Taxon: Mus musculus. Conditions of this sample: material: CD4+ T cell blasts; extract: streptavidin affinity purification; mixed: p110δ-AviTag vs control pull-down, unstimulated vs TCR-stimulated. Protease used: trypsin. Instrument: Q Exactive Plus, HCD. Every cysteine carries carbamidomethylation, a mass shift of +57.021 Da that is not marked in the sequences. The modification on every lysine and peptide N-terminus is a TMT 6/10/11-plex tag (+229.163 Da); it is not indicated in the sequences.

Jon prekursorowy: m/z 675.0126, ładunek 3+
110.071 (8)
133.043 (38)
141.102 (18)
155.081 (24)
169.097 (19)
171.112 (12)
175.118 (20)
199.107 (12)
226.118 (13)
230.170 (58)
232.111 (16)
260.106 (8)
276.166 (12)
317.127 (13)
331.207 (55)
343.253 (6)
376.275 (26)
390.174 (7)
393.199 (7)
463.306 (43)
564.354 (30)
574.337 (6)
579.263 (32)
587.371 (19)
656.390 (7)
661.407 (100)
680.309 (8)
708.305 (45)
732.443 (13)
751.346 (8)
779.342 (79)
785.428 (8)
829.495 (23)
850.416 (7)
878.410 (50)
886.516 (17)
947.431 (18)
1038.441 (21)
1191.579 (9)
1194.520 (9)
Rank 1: M[+31.9898]ADEAVCVGPAPTSK
How sure: 0.90
Lower-ranked matches: none in contention
Mods: dioxidation on M1
Molecular formula: C79[13C]8H145N19[15N]2O29S2
Calculated monoisotopic mass: 2022.0168 Da
Backbone bonds with an ion: 13 of 14
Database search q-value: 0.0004
Taxon: Mus musculus
Precursor neutral mass: 2022.016 Da
Residues whose order the peaks leave open: A2-D3
Peak annotations: y1 (376.275); y2 (463.306); y3 (564.354); y4 (661.407); y4^2 (331.207); y5 (732.443); y6 (829.495); y7 (886.516); b1 (393.199); b3 (579.263); b4 (708.305); b5 (779.342); b6 (878.410); b7 (1038.441); b9 (1194.520); a4 (680.309); a5 (751.346); a6 (850.416); internal-PA-28 (141.102); internal-GP (155.081); internal-PA (169.097); internal-AV (171.112); internal-PT (199.107); internal-GPA (226.118); internal-VC-28 (232.111); internal-VC (260.106); internal-CVG (317.127); imm C(cam) (133.043); whole tag (230.170)